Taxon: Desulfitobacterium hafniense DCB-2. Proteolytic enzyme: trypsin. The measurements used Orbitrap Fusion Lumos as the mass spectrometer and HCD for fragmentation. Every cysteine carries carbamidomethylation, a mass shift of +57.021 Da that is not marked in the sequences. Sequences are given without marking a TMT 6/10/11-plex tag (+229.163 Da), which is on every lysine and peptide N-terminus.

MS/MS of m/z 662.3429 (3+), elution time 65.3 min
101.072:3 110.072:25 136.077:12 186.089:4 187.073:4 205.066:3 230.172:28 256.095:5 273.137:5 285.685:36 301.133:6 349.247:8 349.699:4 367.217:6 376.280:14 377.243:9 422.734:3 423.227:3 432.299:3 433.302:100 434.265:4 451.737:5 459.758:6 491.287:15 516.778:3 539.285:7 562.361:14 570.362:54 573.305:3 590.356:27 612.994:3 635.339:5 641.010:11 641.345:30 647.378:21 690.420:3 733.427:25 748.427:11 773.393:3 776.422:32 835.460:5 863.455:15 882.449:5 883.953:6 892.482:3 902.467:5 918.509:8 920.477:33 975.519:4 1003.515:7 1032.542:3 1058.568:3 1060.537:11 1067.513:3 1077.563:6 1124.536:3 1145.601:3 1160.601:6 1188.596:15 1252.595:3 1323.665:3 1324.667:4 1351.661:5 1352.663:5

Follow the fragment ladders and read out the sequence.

A precursor at m/z 662.3429 with charge 3+ means a neutral mass of 1984.007 Da.

y series from the C-terminal end, starting value H2O + H+ (19.018):
y1 376.280: +357.262 = K(+229.16)
y2 433.302: +57.022 = G
y3 570.362: +137.060 = H
y4 733.427: +163.065 = Y
y6 918.509: +185.082 = a gap that may be A + N, or G + Q (this step gives no order)
Step from the last y ion to MH+: 1066.51 = a stretch of undetermined residues

For the b series, read from the N-terminus and start from a proton (1.007):
b1 377.243: +376.236 = F with the terminal +229.16
b2 434.265: +57.022 = G
b3 491.287: +57.022 = G
b4 590.356: +99.069 = V
b5 647.378: +57.022 = G
b6 776.422: +129.044 = E
b7 863.455: +87.033 = S
b8 920.477: +57.022 = G
b9 1067.513: +147.036 = M(+15.99)
b10 1124.536: +57.023 = G
b11 1252.595: +128.059 = Q

Answer: the peptide is FGGVGESGM[+15.9949]GQYHGK, with calculated mass 1983.988 Da.

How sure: 99%
Fragment annotation: 376.280 [y1+ +K], 433.302 [y2+ +G], 570.362 [y3+ +H], 285.685 [y3++], 733.427 [y4+ +Y], 367.217 [y4++], 918.509 [y6+ +GQ], 459.758 [y6++], 377.243 [b1+ +F], 434.265 [b2+ +G], 491.287 [b3+ +G], 590.356 [b4+ +V], 647.378 [b5+ +G], 776.422 [b6+ +E], 863.455 [b7+ +S], 920.477 [b8+ +G], 1067.513 [b9+ +M[+15.9949]], 1124.536 [b10+ +G], 1252.595 [b11+ +Q], 422.734 [y5-NH3++], 1058.568 [y8-CH4SO+], 1145.601 [y9-CH4SO+], 902.467 [b8-H2O+], 1003.515 [b9-CH4SO+], 1060.537 [b10-CH4SO+], 1188.596 [b11-CH4SO+], 1351.661 [b12-CH4SO+], 349.247 [a1+], 562.361 [a4+], 748.427 [a6+], 835.460 [a7+], 892.482 [a8+], 641.010 [prec-CH4SO+++], 186.089 [int. GQ], 187.073 [int. GE], 205.066 [int. GM[+15.9949]], 273.137 [int. YH-CO], 301.133 [int. YH], 101.072 [immonium Q], 110.072 [immonium H], 136.077 [immonium Y], 230.172 [cleaved tag], 1352.663 [b12-CH4SO+ M+1]